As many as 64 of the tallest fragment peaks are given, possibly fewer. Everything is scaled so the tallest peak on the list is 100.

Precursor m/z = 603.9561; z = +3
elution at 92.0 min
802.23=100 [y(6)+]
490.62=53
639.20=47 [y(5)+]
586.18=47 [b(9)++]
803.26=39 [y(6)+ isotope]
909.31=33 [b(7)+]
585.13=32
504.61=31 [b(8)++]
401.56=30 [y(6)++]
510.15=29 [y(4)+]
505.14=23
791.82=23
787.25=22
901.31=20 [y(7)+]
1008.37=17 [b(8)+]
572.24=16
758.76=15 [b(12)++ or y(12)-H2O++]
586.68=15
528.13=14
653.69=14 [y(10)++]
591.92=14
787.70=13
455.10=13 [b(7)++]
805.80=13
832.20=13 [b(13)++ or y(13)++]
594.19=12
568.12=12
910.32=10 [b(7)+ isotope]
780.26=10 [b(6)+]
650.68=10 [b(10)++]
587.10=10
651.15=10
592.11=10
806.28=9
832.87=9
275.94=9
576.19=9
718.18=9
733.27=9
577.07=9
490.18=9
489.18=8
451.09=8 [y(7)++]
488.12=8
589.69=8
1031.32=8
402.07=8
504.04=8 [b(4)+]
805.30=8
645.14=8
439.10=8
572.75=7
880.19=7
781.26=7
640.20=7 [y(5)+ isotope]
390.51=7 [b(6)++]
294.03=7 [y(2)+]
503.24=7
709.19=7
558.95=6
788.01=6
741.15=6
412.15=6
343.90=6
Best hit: FKDIFEEVYESEFK
P(correct): 99%
Modified residues: none
Molecular formula: C86H120N16O27
Precursor mass error: -2.4 ppm
Explained intensity: 51%
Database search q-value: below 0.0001
Neutral mass: 1808.846 Da
Stretches of unproven order: F1-I4, F5-E6, S11-E12, F13-K14

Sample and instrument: The material is from Rhizobium cf. leguminosarum. Sample conditions: material: whole cell lysate; treatment: sulfoquinovose. Protein cleavage by trypsin. Spectra were acquired by CID fragmentation; the instrument was LTQ Orbitrap Elite. Fragments were measured at unit resolution, so match them within 0.5 m/z.